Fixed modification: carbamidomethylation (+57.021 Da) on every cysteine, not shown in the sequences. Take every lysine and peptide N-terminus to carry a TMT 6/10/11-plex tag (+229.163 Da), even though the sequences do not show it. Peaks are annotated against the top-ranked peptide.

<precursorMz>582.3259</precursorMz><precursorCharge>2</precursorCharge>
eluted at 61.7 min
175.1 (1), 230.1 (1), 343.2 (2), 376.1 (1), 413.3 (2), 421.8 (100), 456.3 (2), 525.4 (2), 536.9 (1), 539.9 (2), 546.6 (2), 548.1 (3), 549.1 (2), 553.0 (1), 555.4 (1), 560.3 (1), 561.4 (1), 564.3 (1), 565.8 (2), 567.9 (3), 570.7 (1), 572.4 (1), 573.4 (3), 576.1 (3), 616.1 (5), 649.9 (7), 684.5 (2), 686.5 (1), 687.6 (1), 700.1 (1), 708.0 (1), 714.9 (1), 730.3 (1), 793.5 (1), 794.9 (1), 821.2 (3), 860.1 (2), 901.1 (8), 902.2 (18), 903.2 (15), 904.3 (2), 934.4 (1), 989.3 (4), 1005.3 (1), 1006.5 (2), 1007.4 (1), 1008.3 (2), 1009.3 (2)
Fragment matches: {"548.1": "y4", "821.2": "y6", "616.1": "b3", "989.3": "b6"}
Proposed peptide: LLCPFER, 0.90
Formula: C50[13C]4H87N12[15N]O13S
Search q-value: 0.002
From protein: F-box only protein 30 (Fbxo30, Q8BJL1)
Precursor neutral mass: 1162.637 Da
Residues whose order the peaks leave open: L2-C3, P4-E6

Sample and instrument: This sample is of Mus musculus origin. Protease: trypsin. Which fragmentation method? CID. The fragment scans are low resolution (about ±0.5 m/z).